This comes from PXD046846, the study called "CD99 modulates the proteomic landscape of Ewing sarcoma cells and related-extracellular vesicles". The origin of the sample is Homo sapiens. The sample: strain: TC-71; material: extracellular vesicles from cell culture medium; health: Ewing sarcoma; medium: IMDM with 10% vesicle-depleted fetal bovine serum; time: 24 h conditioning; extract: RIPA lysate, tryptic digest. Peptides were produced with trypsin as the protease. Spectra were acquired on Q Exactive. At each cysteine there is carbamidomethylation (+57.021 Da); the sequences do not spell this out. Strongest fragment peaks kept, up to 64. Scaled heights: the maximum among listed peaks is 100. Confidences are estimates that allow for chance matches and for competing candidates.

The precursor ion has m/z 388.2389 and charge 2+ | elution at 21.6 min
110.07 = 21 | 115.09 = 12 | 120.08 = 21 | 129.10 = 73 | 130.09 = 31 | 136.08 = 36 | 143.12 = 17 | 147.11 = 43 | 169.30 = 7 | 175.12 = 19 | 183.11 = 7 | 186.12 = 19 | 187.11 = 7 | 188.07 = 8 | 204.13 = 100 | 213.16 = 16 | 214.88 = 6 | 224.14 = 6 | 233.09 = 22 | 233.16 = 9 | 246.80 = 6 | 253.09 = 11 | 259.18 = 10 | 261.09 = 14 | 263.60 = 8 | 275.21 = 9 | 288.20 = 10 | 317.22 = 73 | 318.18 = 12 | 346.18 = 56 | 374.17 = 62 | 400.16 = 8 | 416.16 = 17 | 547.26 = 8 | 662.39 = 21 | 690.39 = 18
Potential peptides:
1) IS(-18.01)YIIGK, probability 45%
2) LS(-18.01)YIIGK, probability 45%
These differ only by I and L, which have the same mass.
Marked peaks under the best match:
| m/z | ion |
|---|---|
| 129.10 | y1-H2O |
| 130.09 | y1-NH3 |
| 136.08 | imm(Y) |
| 147.11 | y1 |
| 183.11 | b2 |
| 186.12 | y2-H2O |
| 187.11 | y2-NH3 |
| 204.13 | y2 |
| 233.09 | internal S(-18.01)Y |
| 317.22 | y3 |
| 318.18 | a3 |
| 346.18 | b3 |
| 662.39 | y6 |